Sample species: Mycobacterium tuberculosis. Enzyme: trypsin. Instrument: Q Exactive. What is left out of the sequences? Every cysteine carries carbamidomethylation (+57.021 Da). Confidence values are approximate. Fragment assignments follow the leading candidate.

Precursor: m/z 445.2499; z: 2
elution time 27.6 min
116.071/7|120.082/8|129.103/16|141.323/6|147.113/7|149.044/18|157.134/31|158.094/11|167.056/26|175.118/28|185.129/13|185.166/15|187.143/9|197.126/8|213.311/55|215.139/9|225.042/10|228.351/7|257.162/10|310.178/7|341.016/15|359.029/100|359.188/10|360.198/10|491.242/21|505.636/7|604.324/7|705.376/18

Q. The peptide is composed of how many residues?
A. It has 8 residues.

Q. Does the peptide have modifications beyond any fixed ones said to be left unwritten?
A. No modification to report.

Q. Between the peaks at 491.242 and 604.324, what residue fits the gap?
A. Here the gap is 113.082, a match for leucine or isoleucine (L/I) with its residue mass of 113.084.

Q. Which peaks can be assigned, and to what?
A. {"y1 +R": 175.12, "y3 +AN": 360.20, "y4 +M": 491.24, "y5 +L": 604.32, "y6 +T": 705.38, "b2 +AL": 185.13, "y1-NH3": 158.09, "a2": 157.13}

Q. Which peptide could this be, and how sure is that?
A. ALTLMANR [99%]

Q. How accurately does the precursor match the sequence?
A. The deviation from the calculated m/z of 445.2498 is +0.1 ppm.

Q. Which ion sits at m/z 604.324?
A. m/z 604.324 represents y5, namely the last 5 residues (LMANR), charge 1+.